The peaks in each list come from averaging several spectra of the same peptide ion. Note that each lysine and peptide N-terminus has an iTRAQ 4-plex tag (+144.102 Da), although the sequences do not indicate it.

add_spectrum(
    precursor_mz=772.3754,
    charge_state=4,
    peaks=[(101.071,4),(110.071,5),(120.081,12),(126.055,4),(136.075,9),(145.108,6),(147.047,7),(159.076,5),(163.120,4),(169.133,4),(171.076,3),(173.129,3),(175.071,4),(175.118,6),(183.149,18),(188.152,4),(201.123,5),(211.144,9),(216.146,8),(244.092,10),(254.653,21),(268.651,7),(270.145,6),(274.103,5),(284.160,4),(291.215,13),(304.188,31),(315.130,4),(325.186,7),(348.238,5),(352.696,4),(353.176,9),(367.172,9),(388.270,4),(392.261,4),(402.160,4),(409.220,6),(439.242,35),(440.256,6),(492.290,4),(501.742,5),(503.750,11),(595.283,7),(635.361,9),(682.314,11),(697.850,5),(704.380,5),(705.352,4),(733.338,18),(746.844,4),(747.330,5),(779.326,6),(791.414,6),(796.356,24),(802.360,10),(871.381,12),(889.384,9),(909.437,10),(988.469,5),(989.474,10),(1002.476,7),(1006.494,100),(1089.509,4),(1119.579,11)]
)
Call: APGS(+79.97)PVSSLSADQASSSTLLPLNSGEFSR
Reliability: 90%
Competing matches: none found
Modified residues: phosphorylation on S4 | Molecular formula: C125[13C]3H209N35[15N]O50P | Theoretical neutral mass: 3085.4727 Da | Backbone bonds with an ion: 10 of 28 | Source protein: Tether containing UBX domain for GLUT4 (Aspscr1, Q8VBT9) | Species: Mus musculus
Peak assignments: immonium Q 101.071, immonium F 120.081, whole tag 145.108, internal SA 159.076, internal SL-CO 173.129, internal SS 175.071, y1 175.118, internal LP-CO 183.149, a1 188.152, internal SL 201.123, internal LP 211.144, b1 216.146, internal DQ 244.092, internal SAD 274.103, internal PVS 284.160, internal ADQ 315.130, internal PLN 325.186, internal SADQ 402.160, y3 409.220, b4-H3PO4 439.242, y9++ 503.750, y5 595.283, b6-H3PO4 635.361, y6 682.314, a6 705.352, b6 733.338, y7-NH3 779.326, y7 796.356, b7-H2O 802.360, b8-H2O 889.384, y8 909.437, y9-NH3 989.474, b9-H2O 1002.476, y9 1006.494, b10-H2O 1089.509, y10 1119.579

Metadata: Origin (species): Mus musculus. Frag. method: HCD.